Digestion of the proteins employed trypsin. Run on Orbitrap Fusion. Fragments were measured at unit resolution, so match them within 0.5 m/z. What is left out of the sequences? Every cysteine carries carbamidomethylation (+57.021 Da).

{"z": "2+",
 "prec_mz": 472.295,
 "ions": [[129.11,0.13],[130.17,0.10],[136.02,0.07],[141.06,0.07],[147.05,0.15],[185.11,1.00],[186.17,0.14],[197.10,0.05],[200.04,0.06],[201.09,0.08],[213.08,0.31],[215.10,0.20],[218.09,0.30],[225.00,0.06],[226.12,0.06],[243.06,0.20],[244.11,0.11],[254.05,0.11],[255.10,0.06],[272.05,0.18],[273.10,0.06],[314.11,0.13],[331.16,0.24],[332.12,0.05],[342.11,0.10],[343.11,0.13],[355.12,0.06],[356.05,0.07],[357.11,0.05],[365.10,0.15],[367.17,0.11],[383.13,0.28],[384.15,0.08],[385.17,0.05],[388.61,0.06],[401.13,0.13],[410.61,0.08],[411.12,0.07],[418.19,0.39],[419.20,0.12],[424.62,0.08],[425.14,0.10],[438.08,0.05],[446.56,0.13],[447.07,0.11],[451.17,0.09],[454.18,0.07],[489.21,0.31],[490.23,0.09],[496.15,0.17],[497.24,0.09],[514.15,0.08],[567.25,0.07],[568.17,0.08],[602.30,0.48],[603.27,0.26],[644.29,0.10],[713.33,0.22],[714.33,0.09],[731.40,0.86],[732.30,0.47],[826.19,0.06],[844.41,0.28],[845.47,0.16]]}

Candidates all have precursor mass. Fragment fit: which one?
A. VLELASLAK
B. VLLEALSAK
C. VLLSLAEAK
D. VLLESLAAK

A: VLELASLAK.

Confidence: confident, 99%
Ion assignments:
185.11,a2
731.40,y7
602.30,y6
732.30,y7 M+1
418.19,y4
213.08,b2
489.21,y5
218.09,y2
844.41,y8
331.16,y3
713.33,y7-H2O
845.47,y8 M+1
147.05,y1
129.11,y1-H2O
314.11,a3 or y3-NH3
401.13,y4-NH3
419.20,y4 M+1
342.11,b3
490.23,y5 M+1
201.09,y2-NH3
200.04,y2-H2O